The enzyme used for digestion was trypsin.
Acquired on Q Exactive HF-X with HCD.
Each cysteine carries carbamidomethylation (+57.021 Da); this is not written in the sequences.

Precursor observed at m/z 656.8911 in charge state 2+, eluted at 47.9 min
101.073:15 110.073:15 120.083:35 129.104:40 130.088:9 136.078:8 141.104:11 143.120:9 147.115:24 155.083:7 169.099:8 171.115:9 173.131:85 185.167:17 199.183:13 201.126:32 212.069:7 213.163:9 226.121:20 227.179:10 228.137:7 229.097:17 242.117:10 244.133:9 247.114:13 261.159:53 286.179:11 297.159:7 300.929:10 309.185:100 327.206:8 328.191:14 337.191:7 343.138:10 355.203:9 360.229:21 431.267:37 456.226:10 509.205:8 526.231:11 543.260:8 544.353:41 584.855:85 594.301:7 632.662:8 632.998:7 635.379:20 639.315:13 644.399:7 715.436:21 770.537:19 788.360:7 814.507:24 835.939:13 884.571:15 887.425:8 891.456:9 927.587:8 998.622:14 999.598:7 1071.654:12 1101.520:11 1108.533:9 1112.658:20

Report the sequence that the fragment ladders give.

A neutral mass of 1311.768 Da follows from the precursor at m/z 656.8911 with charge 2+.

Reading the y ions from the C-terminus, with water plus a proton (19.018) as the start:
y1 147.115: +128.097 = K
y2 261.159: +114.044 = N
y3 360.229: +99.070 = V
y4 431.267: +71.038 = A
y5 544.353: +113.086 = L/I
y? 884.571: +340.218 = a gap, left open
y? 998.622: +114.051 = N
y? 1112.658: +114.036 = N
Remainder from the last y ion to MH+: 200.12 = possibly L/I + S, or T + V

b ladder as read from the N-terminus, with a proton (1.007) as the base:
b2 201.126: +200.119 = possibly L/I + S, or T + V
b? 543.260: +342.134 = a gap, left open

Between the cleavages of b 543.260 and y 884.571, by the precursor mass: 114.05 = N
Between the cleavages of b 543.260 and y 544.353, by the precursor mass: 226.17 = tentatively L/I + L/I

Partial sequence: [200.119 Da]NNN[226.17 Da]LAVNK. Mass does not tell L from I, so L stands for either.

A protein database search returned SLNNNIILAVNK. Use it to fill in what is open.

Gap 200.119 -> SL (200.116)
Gap 226.17 -> II (226.168)
The whole peptide comes to 1311.751 Da, against 1311.768 measured.

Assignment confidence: 99%
What each peak is:
173.131  a_2+
261.159  y_2+
544.353  y_5+
129.104  y_1-H2O+
431.267  y_4+
201.126  b_2+
147.115  y_1+
360.229  y_3+
1112.658  y_10+
884.571  y_8+
998.622  y_9+
639.315  b_6-NH3+
526.231  b_5-NH3+
456.226  LNNN internal
343.138  NNN internal
130.088  y_1-NH3+
244.133  y_2-NH3+
543.260  b_5+
297.159  b_3-H2O+